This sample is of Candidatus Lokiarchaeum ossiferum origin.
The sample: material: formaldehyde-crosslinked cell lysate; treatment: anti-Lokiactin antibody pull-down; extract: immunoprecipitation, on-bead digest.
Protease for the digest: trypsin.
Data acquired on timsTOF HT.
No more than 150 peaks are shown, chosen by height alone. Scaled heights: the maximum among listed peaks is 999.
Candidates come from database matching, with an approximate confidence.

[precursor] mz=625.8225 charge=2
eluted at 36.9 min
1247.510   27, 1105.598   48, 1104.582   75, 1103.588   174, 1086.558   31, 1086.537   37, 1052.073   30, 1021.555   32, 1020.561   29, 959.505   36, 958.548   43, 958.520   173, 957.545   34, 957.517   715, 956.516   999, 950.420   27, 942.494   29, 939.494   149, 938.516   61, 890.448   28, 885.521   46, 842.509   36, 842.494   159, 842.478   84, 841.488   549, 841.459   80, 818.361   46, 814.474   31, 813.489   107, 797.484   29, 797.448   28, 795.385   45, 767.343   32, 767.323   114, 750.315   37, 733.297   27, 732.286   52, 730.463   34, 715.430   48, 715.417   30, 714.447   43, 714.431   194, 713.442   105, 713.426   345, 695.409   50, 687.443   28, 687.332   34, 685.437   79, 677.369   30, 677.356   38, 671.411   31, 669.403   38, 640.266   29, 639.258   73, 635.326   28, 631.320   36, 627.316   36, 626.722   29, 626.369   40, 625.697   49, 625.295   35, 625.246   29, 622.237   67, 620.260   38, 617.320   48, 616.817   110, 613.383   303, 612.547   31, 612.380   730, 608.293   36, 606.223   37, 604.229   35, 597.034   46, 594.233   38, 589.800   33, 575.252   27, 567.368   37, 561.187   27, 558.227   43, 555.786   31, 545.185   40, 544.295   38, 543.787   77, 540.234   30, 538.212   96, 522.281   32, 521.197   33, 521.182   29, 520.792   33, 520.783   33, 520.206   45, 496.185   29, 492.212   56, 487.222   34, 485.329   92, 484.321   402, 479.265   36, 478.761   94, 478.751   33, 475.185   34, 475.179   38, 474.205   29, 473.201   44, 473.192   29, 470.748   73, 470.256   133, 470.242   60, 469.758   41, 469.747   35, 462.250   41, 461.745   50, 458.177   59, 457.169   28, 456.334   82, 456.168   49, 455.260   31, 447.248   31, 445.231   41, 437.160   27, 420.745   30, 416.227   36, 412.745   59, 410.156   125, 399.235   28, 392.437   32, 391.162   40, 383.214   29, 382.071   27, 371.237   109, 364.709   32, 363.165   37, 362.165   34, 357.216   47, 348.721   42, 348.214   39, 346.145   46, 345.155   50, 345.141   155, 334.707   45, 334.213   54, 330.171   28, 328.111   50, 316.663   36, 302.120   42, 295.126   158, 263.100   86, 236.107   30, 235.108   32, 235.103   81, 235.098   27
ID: RITIQTQDFE
ID confidence: near certain, 99%
Elemental formula: C54H87N15O19
Theoretical neutral mass: 1249.6303 Da
Precursor error: +0.1 ppm
Bonds covered: 7 of 9
Protein: Uncharacterized protein (NEF87_001187, A0ABY6HR78)
Residues: 79-88
Organism: Candidatus Lokiarchaeum
Observed mass: 1249.630 Da
Residues whose order the peaks leave open: R1-T3
Ion assignments:
295.126: y2
410.156: y3
538.212: y4
639.258: y5
767.323: y6
371.237: b3
484.321: b4
612.380: b5
713.426: b6
357.216: b6 2+
841.488: b7
956.516: b8
478.761: b8 2+
1103.588: b9
520.206: y4-H2O
521.197: y4-NH3
622.237: y5-NH3
695.409: b6-H2O
348.214: b6-H2O 2+
938.516: b8-H2O
939.494: b8-NH3
469.758: b8-H2O 2+
470.242: b8-NH3 2+
1086.558: b9-NH3
543.787: b9-NH3 2+
813.489: a7
616.817: precursor-H2O 2+
235.108: int DF-CO
263.100: int DF
345.141: int TQD
391.162: int QDF
346.145: int TQD isotope
479.265: b8 2+ isotope
613.383: b5 isotope
617.320: precursor-H2O 2+ isotope
640.266: y5 isotope
714.431: b6 isotope
715.430: b6 2nd isotope
842.494: b7 isotope
957.517: b8 isotope
958.520: b8 2nd isotope
1104.582: b9 isotope